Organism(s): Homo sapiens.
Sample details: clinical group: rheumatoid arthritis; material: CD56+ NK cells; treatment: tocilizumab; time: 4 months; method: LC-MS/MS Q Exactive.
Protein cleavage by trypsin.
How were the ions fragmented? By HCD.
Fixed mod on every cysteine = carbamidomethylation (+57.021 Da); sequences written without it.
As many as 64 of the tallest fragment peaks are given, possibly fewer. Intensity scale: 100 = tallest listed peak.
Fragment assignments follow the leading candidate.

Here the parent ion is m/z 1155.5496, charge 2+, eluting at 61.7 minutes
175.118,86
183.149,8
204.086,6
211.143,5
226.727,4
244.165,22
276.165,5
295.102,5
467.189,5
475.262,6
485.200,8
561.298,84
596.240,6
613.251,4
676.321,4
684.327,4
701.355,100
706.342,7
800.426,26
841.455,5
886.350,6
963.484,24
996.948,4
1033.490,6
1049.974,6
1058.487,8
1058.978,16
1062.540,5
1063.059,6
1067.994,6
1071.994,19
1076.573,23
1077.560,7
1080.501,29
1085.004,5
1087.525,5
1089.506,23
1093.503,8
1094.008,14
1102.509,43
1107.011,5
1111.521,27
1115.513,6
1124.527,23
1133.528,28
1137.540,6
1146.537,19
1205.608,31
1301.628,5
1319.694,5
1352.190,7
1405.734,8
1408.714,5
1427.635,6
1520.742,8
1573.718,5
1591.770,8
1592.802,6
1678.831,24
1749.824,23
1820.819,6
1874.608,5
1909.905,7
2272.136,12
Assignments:
y1: 175.12
y2: 276.17
y4: 475.26
y6: 701.36
y7: 800.43
y8: 963.48
y9: 1076.57
y10: 1205.61
y12: 1405.73
y13: 1520.74
y14: 1591.77
y15: 1678.83
y6-NH3: 684.33
b5-NH3: 485.20
b6-H2O: 613.25
b9-H2O: 886.35
p-NH3++: 1146.54
Best hit: QNSATESADSIEIYVPEAQTR as its M+1 isotope - 90%
Mods: none | Chemical formula: C96H153N27O39 | Cleavages seen: 12 of 20 | Organism: Homo sapiens | Observed mass: 2309.085 Da (M+1 peak) | Order not fixed by the main ion series: Q1-E6, S10-I11, P16-E17, A18-Q19